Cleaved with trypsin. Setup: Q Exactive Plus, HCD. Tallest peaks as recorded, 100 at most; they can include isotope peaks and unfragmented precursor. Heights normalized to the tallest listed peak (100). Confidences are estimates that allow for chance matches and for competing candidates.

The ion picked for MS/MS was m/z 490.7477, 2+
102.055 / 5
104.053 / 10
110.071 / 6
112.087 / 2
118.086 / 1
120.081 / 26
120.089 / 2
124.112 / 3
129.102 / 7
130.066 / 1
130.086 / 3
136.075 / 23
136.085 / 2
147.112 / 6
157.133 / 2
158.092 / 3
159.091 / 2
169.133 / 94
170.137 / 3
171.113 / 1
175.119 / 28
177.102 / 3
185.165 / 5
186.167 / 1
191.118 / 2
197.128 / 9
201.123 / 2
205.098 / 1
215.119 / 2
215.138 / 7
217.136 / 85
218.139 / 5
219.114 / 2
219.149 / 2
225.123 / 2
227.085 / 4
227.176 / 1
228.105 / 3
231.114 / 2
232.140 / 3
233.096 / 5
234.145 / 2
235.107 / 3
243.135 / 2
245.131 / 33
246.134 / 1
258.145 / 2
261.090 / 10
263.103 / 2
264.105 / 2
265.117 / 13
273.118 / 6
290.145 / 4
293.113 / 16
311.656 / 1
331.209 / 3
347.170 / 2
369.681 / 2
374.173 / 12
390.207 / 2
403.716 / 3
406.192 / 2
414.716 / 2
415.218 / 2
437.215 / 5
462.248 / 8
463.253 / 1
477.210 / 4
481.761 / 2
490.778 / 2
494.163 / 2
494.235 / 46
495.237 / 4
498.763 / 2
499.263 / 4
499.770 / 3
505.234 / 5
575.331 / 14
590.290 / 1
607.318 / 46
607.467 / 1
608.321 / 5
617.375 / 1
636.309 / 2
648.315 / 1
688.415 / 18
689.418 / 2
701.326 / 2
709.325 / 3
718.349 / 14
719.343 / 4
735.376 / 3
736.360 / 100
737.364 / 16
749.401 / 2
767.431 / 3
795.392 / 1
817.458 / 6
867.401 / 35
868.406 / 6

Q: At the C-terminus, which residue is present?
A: Arginine [R].

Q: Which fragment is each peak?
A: 175.119 y1 +R, 290.145 y2 +D, 437.215 y3 +F, 494.235 y4 +G, 607.318 y5 +L, 736.360 y6 +E, 867.401 y7 +M, 245.131 b2 +LM, 374.173 b3 +E, 158.092 y1-NH3, 273.118 y2-NH3, 477.210 y4-NH3, 590.290 y5-NH3, 718.349 y6-H2O, 217.136 a2, 171.113 LG internal, 177.102 GF-CO internal, 205.098 GF internal, 215.138 EL-CO internal, 225.123 EL-H2O internal, 233.096 ME-CO internal, 235.107 FD-CO internal, 243.135 EL internal, 261.090 ME internal, 263.103 FD internal, 102.055 imm E, 104.053 imm M, 112.087 imm R-NH3, 120.081 imm F, 218.139 a2+i, 246.134 b2+i, 495.237 y4+i, 608.321 y5+i, 737.364 y6+i, 868.406 y7+i

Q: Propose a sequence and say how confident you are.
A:
1) LMELGFDR (99%)

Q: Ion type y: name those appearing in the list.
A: y1, y2, y3, y4, y5, y6 and y7.

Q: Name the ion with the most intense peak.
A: m/z 736.360: y6, the last 6 residues (ELGFDR), charge 1+.

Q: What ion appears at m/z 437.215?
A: m/z 437.215: y3, the last 3 residues (FDR), charge 1+.

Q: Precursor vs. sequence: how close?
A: Calculation gives m/z 490.7471, hence an error of +1.2 ppm.